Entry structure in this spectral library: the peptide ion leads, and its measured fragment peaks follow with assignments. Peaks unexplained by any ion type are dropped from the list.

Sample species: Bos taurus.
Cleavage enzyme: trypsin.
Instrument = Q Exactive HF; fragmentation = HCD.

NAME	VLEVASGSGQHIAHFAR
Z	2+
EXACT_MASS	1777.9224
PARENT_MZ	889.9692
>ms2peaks
  110.072 (8) imm. H
  112.086 (8) imm. R-NH3
  175.119 (61) y1
  185.165 (43) a2
  213.160 (66) b2
  246.158 (11) y2
  258.147 (8) internal VAS
  342.203 (93) b3
  393.227 (19) y3
  441.276 (16) b4
  512.307 (10) b5
  530.282 (35) y4
  590.803 (8) y11^2
  601.318 (46) y5
  616.330 (8) b13-H2O^2
  634.322 (24) y12^2
  669.829 (36) y13^2
  714.414 (26) y6
  719.368 (32) y14^2
  783.901 (26) y15^2
  840.443 (10) y16^2
  851.474 (31) y7
  880.969 (10) p-H2O^2
  881.463 (22) p-NH3^2
  1036.547 (16) y9
  1037.533 (15) a11
  1065.540 (14) b11
  1123.590 (26) y10
  1178.635 (11) b12
  1180.590 (48) y11
  1249.649 (12) b13
  1250.659 (16) b13 M+1
  1267.625 (99) y12
  1338.663 (100) y13
  1437.753 (31) y14
END
Conf.: very high